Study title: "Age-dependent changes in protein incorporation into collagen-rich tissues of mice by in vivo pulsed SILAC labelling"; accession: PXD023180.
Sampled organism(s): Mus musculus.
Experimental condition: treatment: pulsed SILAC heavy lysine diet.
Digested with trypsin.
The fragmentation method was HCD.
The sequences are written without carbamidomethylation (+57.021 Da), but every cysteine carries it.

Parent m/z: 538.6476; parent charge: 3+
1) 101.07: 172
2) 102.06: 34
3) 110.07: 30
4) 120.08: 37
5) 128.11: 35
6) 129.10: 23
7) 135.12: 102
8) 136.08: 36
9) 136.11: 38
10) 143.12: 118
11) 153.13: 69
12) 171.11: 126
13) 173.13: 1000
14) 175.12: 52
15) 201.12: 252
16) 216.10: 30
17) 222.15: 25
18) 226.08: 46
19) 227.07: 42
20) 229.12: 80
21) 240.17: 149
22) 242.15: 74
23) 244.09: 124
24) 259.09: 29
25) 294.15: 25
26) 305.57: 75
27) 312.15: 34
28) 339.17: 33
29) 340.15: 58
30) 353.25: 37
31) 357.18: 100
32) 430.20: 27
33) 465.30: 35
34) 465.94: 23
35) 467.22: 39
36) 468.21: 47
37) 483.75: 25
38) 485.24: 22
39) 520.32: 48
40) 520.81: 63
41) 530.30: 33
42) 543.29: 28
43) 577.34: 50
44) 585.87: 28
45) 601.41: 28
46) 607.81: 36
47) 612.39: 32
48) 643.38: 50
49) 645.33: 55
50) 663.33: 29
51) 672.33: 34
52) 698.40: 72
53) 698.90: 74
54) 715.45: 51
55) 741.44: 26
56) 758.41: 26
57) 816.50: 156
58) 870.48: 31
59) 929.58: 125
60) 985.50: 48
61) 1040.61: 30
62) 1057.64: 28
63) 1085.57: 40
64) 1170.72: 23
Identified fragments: y1 = 153.13 | y2 = 240.17 | y3 = 353.25 | y5 = 601.41 | y6 = 715.45 | y7 = 816.50 | y8 = 929.58 | y8++ = 465.30 | y9 = 1057.64 | y10 = 1170.72 | y10++ = 585.87 | y11++ = 643.38 | b2 = 201.12 | y1-H2O = 135.12 | y1-NH3 = 136.11 | y2-H2O = 222.15 | y9-NH3 = 1040.61 | y9-H2O++ = 520.32 | y9-NH3++ = 520.81 | y12-H2O++ = 698.40 | y12-NH3++ = 698.90 | b3-NH3 = 312.15 | a2 = 173.13 | int. TN = 216.10 | int. DL = 229.12 | int. LQ = 242.15 | int. QD = 244.09 | int. LQD = 357.18 | int. QDLQ = 485.24 | Imm-Q = 101.07
Potential peptides: {"SLQDLQLTNNK[Label:13C(6)]ISK[Label:13C(6)]": "99%"}
Modified residues: a heavy SILAC label on K11 and a heavy SILAC label on K14 | Molecular formula: C56[13C]12H120N20O24 | Calculated monoisotopic mass: 1612.9187 Da | Matched intensity: 69% | Bonds covered: 11 of 13 | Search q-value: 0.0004 | Protein match: Lumican (Lum, P51885) | Protein's organism: Mus musculus | Observed mass: 1612.921 Da